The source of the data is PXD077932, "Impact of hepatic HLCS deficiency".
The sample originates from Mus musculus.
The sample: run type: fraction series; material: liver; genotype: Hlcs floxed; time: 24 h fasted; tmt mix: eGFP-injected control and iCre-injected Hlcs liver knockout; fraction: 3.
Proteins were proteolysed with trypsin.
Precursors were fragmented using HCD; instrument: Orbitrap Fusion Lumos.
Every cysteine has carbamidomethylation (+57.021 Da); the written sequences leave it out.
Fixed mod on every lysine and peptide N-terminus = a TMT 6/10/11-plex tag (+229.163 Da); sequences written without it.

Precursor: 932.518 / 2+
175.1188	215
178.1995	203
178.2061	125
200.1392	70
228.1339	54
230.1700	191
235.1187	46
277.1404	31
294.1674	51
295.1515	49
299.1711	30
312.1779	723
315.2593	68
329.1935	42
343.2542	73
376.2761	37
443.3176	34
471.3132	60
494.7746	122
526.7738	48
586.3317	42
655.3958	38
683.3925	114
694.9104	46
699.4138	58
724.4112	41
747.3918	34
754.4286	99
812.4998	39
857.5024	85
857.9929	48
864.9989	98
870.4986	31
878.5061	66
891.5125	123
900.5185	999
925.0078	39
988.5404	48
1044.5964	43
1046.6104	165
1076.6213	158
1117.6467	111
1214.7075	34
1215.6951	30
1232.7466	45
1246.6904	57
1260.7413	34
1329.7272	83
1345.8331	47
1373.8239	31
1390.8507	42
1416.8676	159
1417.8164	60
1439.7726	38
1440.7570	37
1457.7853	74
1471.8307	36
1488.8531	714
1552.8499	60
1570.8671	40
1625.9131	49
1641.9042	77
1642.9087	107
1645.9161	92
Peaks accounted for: y1 (175.1188), y3 (329.1935), y6 (586.3317), y7 (699.4138), y8 (812.4998), y10 (1046.6104), y11 (1117.6467), y12 (1246.6904), b1 (343.2542), b2 (471.3132), b4 (747.3918), b7 2+ (526.7738), y13-CH4SO (1329.7272), y14-CH4SO (1457.7853), b4-CH4SO (683.3925), b5-CH4SO (754.4286), b7-CH4SO (988.5404), b9-CH4SO (1214.7075), b14-CH4SO (1625.9131), a1 (315.2593), a2 (443.3176), precursor-CH4SO 2+ (900.5185), cleaved tag (230.1700)
Putative IDs:
1. LQM(+15.99)EAPHIIVGTPGR	0.99
Formula: C79[13C]4H139N22[15N]O23S
Explained intensity: 41%
Backbone bonds with an ion: 10 of 14
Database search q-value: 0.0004
Organism: Mus musculus